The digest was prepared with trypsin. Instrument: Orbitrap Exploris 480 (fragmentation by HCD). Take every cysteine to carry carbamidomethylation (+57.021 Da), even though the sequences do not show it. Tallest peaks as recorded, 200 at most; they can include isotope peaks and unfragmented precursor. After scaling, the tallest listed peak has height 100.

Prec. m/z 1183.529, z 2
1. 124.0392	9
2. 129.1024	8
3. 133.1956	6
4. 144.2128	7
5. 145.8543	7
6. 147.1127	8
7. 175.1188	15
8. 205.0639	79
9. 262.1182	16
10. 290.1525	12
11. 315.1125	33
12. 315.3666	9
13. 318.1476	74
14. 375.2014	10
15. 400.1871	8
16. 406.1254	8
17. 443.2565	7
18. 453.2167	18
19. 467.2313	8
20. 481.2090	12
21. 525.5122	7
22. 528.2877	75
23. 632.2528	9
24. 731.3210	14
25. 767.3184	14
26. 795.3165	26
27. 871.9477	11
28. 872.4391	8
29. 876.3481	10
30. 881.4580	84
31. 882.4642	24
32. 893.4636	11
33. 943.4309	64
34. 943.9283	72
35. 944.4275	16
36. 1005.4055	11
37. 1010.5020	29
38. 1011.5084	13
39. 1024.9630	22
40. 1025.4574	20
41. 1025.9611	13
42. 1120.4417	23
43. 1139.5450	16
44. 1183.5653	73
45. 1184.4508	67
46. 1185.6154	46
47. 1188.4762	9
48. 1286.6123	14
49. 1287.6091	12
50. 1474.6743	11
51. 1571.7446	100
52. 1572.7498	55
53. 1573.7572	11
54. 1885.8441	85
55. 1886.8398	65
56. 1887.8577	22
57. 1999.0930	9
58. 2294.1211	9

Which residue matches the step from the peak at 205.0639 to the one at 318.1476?
A gap of 113.0837 fits leucine or isoleucine (L/I), residue mass 113.0841.

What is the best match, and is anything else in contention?
GM[Oxidation]IYPGCPSTFEEPQQPQQR - firm, 99%

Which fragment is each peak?
y1 = 175.1188 | b2 = 205.0639 | a3 = 290.1525 | int(PGC) = 315.1125 | b3 = 318.1476 | a4 = 453.2167 | b4 = 481.2090 | y4 = 528.2877 | b7-CH4SO = 731.3210 | a7 = 767.3184 | b7 = 795.3165 | y7 = 881.4580 | y7 isotope = 882.4642 | y16++ = 943.4309 | y16++ isotope = 943.9283 | y16++ 2nd isotope = 944.4275 | y8 = 1010.5020 | y8 isotope = 1011.5084 | y17++ = 1024.9630 | y17++ isotope = 1025.4574 | y17++ 2nd isotope = 1025.9611 | y9 = 1139.5450 | y10 = 1286.6123 | y10 isotope = 1287.6091 | y13 = 1571.7446 | y13 isotope = 1572.7498 | y13 2nd isotope = 1573.7572 | y16 = 1885.8441 | y16 isotope = 1886.8398 | y16 2nd isotope = 1887.8577